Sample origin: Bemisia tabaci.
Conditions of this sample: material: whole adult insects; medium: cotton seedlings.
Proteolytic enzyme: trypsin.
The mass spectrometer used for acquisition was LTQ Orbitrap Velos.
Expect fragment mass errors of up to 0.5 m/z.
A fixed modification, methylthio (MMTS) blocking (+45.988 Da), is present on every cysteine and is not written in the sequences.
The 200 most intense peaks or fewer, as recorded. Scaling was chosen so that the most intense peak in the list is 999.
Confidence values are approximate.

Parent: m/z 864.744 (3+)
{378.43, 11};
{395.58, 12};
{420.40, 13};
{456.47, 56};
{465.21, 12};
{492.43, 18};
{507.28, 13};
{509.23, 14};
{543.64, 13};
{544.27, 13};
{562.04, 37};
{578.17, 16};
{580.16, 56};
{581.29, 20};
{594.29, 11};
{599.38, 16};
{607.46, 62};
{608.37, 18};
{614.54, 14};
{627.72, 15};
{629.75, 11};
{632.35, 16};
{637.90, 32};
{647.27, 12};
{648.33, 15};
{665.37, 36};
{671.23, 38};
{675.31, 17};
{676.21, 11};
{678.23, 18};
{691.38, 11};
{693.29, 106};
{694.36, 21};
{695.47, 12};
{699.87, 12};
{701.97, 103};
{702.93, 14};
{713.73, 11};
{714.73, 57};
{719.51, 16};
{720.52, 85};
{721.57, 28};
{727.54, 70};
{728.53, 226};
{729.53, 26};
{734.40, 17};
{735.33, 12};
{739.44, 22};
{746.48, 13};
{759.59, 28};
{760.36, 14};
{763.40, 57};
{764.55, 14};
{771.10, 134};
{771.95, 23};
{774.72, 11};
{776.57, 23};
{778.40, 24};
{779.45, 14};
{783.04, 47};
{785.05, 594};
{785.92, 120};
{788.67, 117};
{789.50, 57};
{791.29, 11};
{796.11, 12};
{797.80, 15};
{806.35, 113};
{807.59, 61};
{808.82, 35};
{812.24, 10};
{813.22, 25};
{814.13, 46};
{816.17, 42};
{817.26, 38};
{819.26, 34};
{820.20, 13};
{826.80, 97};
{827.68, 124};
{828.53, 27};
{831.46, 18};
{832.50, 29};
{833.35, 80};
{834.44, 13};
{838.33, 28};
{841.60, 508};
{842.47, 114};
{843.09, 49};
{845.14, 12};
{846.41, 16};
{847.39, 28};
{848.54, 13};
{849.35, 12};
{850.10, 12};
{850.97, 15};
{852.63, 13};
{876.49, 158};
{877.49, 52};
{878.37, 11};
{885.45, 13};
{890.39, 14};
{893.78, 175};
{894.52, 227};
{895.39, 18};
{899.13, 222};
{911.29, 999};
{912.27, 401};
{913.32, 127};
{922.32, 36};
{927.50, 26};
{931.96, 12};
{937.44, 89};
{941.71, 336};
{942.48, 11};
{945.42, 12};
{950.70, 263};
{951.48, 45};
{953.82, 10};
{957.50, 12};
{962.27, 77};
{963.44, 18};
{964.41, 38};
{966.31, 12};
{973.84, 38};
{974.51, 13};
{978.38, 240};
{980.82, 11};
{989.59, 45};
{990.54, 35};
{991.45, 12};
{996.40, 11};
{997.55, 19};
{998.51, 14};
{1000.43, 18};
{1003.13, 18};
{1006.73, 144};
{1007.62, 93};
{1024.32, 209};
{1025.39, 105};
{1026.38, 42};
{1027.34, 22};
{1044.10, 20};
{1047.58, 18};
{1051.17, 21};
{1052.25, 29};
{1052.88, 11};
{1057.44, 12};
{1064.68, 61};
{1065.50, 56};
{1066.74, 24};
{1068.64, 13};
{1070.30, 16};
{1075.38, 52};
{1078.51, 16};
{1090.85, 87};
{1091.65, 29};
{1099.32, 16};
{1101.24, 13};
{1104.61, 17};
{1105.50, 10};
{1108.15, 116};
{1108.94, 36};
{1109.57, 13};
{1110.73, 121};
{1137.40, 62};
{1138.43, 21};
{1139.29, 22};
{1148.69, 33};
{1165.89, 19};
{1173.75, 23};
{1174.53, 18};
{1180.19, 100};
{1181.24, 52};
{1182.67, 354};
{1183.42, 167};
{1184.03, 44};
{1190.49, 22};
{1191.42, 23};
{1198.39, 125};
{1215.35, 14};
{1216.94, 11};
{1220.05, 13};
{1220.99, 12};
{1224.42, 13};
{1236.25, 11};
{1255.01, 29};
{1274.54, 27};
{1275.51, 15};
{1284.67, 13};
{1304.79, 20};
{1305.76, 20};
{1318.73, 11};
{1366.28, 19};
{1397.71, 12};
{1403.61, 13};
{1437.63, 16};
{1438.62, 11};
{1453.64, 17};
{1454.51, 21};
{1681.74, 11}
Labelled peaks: y7 at 665.37, y9 +PC at 911.29, y10 +I at 1024.32, y11 +L at 1137.40, y12 +H at 1274.54, y13++ +K at 701.97, y14++ +D at 759.59, y17++ +GVL at 893.78, y18++ +L at 950.70, y20++ +DI at 1064.68, y21++ +S at 1108.15, y22++ +C at 1182.67, y23+++ +I at 826.80, b5 at 580.16, b6 +I at 693.29, b7 +L at 806.35, b10 +GVL at 1075.38, b11 +D at 1190.49, b13++ +KH at 728.53, b14++ +L at 785.05, b15++ +I at 841.60, b22++ at 1180.19, y18-H2O++ at 941.71, b5 M+1 at 581.29, b6 M+1 at 694.36, y9 M+1 at 912.27, y10 M+1 at 1025.39, y11 M+1 at 1138.43, y12 M+1 at 1275.51
Putative peptide: DICSDILGVLDKHLIPCASSGESK
How sure: 99%
Molecular formula: C108H182N28O37S4
Monoisotopic mass: 2591.2104 Da
Explained intensity: 47%
Bond coverage: 15 of 23
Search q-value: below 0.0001
Source protein: 14-3-3 protein epsilon (BEMITA_LOCUS7098, A0A7S5HG99)
Species: Bemisia tabaci
Precursor neutral mass: 2591.210 Da